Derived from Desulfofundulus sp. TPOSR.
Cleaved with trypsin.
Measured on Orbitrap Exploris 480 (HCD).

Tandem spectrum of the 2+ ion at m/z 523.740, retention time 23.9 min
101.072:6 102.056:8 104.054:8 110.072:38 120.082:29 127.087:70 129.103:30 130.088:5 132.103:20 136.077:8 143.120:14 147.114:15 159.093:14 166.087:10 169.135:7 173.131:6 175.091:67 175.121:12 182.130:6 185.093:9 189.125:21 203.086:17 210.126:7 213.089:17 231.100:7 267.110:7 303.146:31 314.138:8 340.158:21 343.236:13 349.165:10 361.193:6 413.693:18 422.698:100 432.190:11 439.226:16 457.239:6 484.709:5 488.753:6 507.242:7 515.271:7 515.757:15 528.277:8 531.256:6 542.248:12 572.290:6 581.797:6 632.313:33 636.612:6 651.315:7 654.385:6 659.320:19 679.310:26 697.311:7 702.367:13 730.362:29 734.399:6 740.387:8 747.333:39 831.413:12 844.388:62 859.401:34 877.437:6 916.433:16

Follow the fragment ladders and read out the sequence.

A neutral mass of 1045.465 Da follows from the precursor at m/z 523.740 with charge 2+.

Take water plus a proton (19.018) as the start and read the y series from the C-terminus:
y1 166.087: +147.069 = F
y2 303.146: +137.059 = H
y3 432.190: +129.044 = E
y4 531.256: +99.066 = V
y5 632.313: +101.057 = T
y6 747.333: +115.020 = D
y7 844.388: +97.055 = P
Gap from the last y ion to MH+: 202.08 = a gap that could be A + M, or C + V, or T + T

Partial sequence: {202.08}PDTVEHF.

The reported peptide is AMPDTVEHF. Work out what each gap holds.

The gap of 202.08 is AM, calculated 202.078.
Peptide mass: 1045.454 Da (calculated).

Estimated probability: 99%
Annotation:
- y7^2+, 422.70
- a2, 175.09
- y7, 844.39
- y6, 747.33
- Imm-H, 110.07
- y5, 632.31
- y2, 303.15
- Imm-F, 120.08
- internal PDTVEH, 679.31
- y7-18^2+, 413.69
- internal PD, 213.09
- b2, 203.09
- internal PDTVE, 542.25
- y3, 432.19
- y1, 166.09
- internal PD-28, 185.09
- Imm-E, 102.06
- internal PDT, 314.14
- Imm-M, 104.05
- internal EH, 267.11
- y4, 531.26